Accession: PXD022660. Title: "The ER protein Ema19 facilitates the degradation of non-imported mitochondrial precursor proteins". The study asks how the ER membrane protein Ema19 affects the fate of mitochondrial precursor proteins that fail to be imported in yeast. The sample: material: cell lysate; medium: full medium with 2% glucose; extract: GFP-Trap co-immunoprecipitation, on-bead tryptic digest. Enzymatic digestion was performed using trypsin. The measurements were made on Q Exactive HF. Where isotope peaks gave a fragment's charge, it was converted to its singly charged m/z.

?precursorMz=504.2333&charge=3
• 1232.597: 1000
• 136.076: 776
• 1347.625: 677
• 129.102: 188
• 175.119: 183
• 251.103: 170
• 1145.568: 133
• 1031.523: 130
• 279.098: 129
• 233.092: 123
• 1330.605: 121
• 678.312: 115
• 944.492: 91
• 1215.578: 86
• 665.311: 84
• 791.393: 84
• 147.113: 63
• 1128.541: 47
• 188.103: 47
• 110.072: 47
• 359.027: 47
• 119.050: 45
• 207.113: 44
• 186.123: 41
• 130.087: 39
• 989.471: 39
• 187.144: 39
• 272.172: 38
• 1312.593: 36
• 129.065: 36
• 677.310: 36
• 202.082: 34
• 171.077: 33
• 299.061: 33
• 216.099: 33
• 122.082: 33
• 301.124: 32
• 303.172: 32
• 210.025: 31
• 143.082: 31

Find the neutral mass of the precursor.
1509.678 Da, i.e. (m/z − 1.00728) × 3.

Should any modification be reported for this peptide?
No, there is none to report.

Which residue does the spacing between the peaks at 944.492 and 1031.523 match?
Taking the difference yields 87.031, in agreement with serine (S), residue mass 87.032.

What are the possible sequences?
* YDSNSGGEREIQR | 99%

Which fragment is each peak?
y11	1232.60
immonium Y	136.08
y12	1347.63
y1	175.12
a2	251.10
y10	1145.57
y9	1031.52
b2	279.10
y12-NH3	1330.61
y8	944.49
y11-NH3	1215.58
y12-H2O 2+	665.31
y10-NH3	1128.54
internal SN	202.08

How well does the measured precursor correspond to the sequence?
Taking 504.2342 as the calculated m/z, the error equals -1.8 ppm.